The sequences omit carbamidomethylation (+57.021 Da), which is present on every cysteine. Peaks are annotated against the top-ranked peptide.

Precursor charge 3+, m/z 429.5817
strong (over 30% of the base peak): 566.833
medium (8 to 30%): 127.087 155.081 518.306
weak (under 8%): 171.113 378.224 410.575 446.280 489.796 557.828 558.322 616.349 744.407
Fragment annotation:
y8²⁺	446.28
y9²⁺ +S	489.80
y10²⁺ +G	518.31
y11²⁺ +P	566.83
y11³⁺	378.22
y12³⁺ +P	410.58
b2 +GP	155.08
y11-H2O²⁺	557.83
y11-NH3²⁺	558.32
a2	127.09
Peptide candidates:
#1 GPPGSPVIRGPPR	90%
Modifications: none
Theoretical neutral mass: 1285.7255 Da
Backbone bonds with an ion: 5 of 12
Neutral mass: 1285.723 Da
Order taken from the database: P6-R13

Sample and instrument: Conditions of this sample: run type: standard. Fragmentation: HCD. No biological sample was used; the peptides were synthesised.